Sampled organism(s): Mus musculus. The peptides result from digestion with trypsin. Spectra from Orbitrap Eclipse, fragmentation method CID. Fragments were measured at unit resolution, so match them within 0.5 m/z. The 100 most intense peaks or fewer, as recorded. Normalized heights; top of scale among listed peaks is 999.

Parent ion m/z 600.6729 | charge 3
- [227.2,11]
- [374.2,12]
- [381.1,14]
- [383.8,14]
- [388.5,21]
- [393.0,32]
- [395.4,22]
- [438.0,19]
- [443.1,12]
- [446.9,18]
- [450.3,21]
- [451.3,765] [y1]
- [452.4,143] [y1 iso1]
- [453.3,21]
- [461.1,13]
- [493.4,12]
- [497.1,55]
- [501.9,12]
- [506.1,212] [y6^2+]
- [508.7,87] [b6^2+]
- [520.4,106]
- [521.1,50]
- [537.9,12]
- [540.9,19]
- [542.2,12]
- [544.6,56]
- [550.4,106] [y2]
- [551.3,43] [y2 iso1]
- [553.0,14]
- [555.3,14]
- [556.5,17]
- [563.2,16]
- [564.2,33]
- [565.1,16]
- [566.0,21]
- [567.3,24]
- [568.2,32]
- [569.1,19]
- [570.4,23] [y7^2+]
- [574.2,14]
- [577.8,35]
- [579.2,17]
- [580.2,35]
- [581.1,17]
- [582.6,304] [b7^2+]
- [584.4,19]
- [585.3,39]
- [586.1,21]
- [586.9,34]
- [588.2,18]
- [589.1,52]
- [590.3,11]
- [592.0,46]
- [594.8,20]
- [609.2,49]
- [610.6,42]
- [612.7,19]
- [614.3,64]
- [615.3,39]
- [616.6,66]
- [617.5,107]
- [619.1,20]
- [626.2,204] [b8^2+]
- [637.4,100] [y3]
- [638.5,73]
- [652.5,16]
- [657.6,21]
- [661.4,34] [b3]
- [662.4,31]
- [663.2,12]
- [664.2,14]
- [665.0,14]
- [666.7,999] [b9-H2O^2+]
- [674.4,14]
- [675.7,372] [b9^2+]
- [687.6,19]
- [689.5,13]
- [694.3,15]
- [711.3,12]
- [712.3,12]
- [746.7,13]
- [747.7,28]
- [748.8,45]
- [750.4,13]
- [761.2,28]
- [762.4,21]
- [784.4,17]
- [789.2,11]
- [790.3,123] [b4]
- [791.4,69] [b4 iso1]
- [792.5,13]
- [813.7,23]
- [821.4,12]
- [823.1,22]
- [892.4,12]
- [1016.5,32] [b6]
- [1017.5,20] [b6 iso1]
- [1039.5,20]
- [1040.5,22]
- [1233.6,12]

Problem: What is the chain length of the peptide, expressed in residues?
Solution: Residue count: 10.

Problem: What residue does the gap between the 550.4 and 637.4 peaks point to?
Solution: Subtraction gives 87.0, which matches the residue mass of serine (S) (87.0).

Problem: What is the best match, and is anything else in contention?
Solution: (+304.21)-DLQEPEFSVK(+304.21)
Confidence: very strong, 99%
Next best: n/a

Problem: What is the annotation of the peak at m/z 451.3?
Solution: m/z 451.3 is assigned as y1, that is, the last residue (K), charge 1+.

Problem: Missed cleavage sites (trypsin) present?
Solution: No site was missed.

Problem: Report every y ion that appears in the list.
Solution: y1, y2, y3, y6 and y7.